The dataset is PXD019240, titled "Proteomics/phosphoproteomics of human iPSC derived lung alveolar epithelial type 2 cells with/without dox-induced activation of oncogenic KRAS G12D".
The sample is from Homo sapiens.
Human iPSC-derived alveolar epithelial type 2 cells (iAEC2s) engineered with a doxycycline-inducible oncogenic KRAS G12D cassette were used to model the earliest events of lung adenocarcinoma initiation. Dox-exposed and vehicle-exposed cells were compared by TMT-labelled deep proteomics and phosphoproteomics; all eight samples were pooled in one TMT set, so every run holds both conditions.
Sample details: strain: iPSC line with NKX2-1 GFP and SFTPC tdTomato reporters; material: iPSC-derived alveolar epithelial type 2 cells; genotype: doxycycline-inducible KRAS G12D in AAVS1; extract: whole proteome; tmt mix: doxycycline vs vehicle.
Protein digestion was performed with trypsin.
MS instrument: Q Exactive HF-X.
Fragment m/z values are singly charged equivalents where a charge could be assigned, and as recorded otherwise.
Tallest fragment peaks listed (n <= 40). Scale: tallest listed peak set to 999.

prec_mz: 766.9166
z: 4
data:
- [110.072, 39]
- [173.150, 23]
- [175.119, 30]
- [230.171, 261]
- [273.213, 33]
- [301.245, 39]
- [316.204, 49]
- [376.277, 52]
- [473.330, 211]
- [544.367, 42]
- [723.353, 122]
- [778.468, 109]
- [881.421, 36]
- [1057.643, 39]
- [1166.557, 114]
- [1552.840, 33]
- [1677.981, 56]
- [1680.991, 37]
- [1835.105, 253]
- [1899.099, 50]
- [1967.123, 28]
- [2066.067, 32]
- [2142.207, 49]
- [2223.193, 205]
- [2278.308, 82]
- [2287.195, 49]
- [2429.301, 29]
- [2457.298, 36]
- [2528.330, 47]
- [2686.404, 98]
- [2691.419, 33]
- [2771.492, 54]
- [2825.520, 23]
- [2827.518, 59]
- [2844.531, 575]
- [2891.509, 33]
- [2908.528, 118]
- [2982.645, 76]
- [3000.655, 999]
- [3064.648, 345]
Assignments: 376.277 -> y1 +K(+229.16), 473.330 -> y2 +P, 544.367 -> y3 +A, 778.468 -> y5 +SF, 1899.099 -> y11, 2691.419 -> y19, 723.353 -> b5, 881.421 -> b7 +TG, 1166.557 -> b10 +LGD, 2287.195 -> b16, 1835.105 -> y11-CH4SO, 2278.308 -> y16-CH4SO, 2223.193 -> b16-CH4SO, 2457.298 -> b18-CH4SO, 2528.330 -> b19-CH4SO, 3064.648 -> p, 230.171 -> tag ion
Proposed peptides:
1. (+229.16)-GSFSDTGLGDGK(+229.16)M(+15.99)K(+229.16)SDSFAPK(+229.16), probability 0.90
Chemical formula: C123[13C]16H222N28[15N]4O42S; Error: +0.5 ppm; Cleavages seen: 8 of 20; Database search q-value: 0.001; Source protein: Thyroid hormone receptor-associated protein 3 (THRAP3, Q9Y2W1); Taxon: Homo sapiens